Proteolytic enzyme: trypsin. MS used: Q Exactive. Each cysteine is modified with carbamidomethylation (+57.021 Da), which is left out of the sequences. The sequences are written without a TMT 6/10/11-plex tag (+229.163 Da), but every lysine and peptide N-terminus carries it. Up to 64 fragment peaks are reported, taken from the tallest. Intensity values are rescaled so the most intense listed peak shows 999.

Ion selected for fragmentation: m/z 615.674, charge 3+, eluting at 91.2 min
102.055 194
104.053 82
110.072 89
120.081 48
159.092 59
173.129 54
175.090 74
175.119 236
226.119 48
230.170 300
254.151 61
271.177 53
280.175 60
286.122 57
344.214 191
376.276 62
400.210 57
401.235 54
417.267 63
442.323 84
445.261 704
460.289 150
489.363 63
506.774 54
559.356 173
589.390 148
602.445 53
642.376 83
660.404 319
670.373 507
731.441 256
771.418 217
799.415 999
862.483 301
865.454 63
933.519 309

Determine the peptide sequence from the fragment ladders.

The precursor appears at m/z 615.674 with charge 3+; its neutral mass is 1844.000 Da.

y ions, from the C-terminus, starting at water plus a proton (19.018):
y1 175.119: +156.101 = R
y? 460.289: +285.170 = a stretch that the mass alone does not identify
y? 559.356: +99.067 = V
y? 660.404: +101.048 = T
y? 731.441: +71.037 = A
y? 862.483: +131.042 = M
y? 933.519: +71.036 = A
Gap from the last y ion to MH+: 911.49 = a stretch that the mass alone does not identify

Reading the b ions from the N-terminus, with a proton (1.007) as the start:
b1 344.214: +343.207 = N with the terminal +229.16
b2 445.261: +101.047 = T
b4 670.373: +225.112 = a gap (could be P + Q, in either order)
b5 799.415: +129.042 = E

Across the two ladders, b 799.415 to the complement of y 933.519: 113.08 = L/I

Partial sequence: NT(225.112 Da)ELAMATV(285.170 Da)R. Read L as L or I.

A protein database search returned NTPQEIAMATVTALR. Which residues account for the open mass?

225.112 = PQ (calculated 225.111)
285.170 = TAL (calculated 285.169)
Whole peptide: calculated 1844.003 Da, measured 1844.000.

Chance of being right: 0.99
Peak labels: 175.119 [y1] | 460.289 [y4] | 559.356 [y5] | 660.404 [y6] | 731.441 [y7] | 862.483 [y8] | 933.519 [y9] | 344.214 [b1] | 445.261 [b2] | 670.373 [b4] | 799.415 [b5] | 271.177 [y2-17] | 417.267 [a2] | 642.376 [a4] | 771.418 [a5] | 226.119 [internal PQ] | 102.055 [imm. E] | 104.053 [imm. M] | 230.170 [intact tag]